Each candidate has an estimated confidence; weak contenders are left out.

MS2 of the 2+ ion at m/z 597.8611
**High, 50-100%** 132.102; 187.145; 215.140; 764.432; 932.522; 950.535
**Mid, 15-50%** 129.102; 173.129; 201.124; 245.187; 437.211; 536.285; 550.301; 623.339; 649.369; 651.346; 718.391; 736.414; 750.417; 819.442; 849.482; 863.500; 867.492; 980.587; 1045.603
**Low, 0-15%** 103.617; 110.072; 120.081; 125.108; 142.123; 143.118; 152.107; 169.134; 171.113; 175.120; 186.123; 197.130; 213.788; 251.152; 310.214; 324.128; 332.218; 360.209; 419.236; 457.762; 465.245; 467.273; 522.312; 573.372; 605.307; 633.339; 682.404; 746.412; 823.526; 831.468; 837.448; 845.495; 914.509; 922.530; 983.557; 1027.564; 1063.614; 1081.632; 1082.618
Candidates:
1) LTIADHLVSLL | very strong
Molecular formula: C55H95N13O16 | Bond coverage: 8 of 10 | Protein's organism: Methanococcus maripaludis | Residues whose order the peaks leave open: A4-H6
Assigned peaks: 932.522 b9-H2O+, 950.535 b9+, 132.102 y1+, 764.432 b7+, 215.140 b2+, 187.145 a2+, 863.500 b8+, 173.129 internal SL-CO, 651.346 b6+, 201.124 internal SL, 245.187 y2+, 1045.603 b10-H2O+, 980.587 y9+, 867.492 y8+, 849.482 y8-H2O+, 310.214 b3-H2O+, 1081.632 y10+, 110.072 immonium H, 324.128 internal ADH, 1063.614 b10+, 845.495 b8-H2O+, 465.245 internal DHLV, 633.339 b6-H2O+, 197.130 b2-H2O+, 332.218 y3+, 746.412 b7-H2O+, 251.152 internal HL

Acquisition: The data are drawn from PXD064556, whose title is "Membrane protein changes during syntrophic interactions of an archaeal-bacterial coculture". Species listed for the study: Nitratidesulfovibrio vulgaris str. Hildenborough and Methanococcus maripaludis S2. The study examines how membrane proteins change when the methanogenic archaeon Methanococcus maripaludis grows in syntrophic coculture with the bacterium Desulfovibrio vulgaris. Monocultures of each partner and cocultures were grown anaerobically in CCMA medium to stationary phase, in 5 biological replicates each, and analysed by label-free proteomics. Recorded for this sample: treatment: monoculture; material: whole cells; medium: CCMA medium, anaerobic, 37 °C; time: stationary phase. Proteolysis: trypsin. Run on Orbitrap Exploris 480, fragmented with HCD.